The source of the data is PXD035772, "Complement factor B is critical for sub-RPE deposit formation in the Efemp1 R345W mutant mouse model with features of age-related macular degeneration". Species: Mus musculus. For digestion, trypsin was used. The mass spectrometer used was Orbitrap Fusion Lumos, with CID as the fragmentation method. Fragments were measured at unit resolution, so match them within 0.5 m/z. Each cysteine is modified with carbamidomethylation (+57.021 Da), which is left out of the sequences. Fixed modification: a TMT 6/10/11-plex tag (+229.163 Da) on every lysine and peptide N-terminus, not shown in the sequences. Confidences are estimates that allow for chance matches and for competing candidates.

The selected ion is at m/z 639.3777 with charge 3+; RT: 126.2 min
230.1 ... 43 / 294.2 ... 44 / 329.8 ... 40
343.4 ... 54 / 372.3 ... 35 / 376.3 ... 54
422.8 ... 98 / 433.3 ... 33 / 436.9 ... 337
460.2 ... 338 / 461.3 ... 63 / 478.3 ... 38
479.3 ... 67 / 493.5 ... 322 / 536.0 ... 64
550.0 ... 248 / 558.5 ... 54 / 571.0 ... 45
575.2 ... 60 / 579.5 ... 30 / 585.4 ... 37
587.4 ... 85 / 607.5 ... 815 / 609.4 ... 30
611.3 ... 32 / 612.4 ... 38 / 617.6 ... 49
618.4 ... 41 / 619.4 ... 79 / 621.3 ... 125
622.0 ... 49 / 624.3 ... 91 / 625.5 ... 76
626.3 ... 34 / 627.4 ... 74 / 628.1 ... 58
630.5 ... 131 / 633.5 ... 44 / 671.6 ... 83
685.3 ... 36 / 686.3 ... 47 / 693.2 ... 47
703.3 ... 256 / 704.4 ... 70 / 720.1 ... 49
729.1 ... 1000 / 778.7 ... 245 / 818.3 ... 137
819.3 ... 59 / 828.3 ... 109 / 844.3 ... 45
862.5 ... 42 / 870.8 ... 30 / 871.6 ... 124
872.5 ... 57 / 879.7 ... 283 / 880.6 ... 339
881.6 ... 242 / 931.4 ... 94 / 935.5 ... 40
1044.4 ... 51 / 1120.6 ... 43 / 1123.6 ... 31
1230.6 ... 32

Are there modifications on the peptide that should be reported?
The answer is no.

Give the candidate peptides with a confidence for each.
KVGELLDQDVVSR, confident

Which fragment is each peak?
b1^2 (294.2) | b3^2 (372.3) | b4^2 (436.9) | y4 (460.2) | y4+i (461.3) | b5^2 (493.5) | b6^2 (550.0) | y5 (575.2) | b1 or y10^2 (587.4) | b7^2 (607.5) | b8^2 (671.6) | y6-18 (685.3) | y6 (703.3) | y6+i (704.4) | b9^2 (729.1) | b10^2 (778.7) | y7 (818.3) | y7+i (819.3) | b11^2 (828.3) | b12^2 (871.6) | y8 (931.4) | y9 (1044.4) | y11 (1230.6)